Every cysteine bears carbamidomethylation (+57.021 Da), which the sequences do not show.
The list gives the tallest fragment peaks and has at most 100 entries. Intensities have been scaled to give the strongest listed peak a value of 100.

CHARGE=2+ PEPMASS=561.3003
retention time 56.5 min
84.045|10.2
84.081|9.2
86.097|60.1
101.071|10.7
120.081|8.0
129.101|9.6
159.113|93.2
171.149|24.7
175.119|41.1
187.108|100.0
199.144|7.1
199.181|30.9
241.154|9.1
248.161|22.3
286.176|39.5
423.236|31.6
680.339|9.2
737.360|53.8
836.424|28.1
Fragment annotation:
175.119,y1
423.236,y3
680.339,y6
737.360,y7
836.424,y8
187.108,b2
286.176,b3
159.113,a2
171.149,internal VV-CO
199.144,internal VV
120.081,F immonium
Candidate peptides:
1. SVVVGAADTFR (confidence 0.99)
Mods: none; Calculated monoisotopic mass: 1120.5877 Da; Error: -1.4 ppm; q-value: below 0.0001; Order taken from the database: S1-V2, A6-D8, T9-F10

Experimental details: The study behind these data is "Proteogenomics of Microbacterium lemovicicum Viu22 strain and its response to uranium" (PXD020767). Source organism: Microbacterium sp. LEw-1055. Recorded for this sample: strain: Viu22. Proteolysis was carried out with trypsin. The experiment used Q Exactive HF as its mass spectrometer.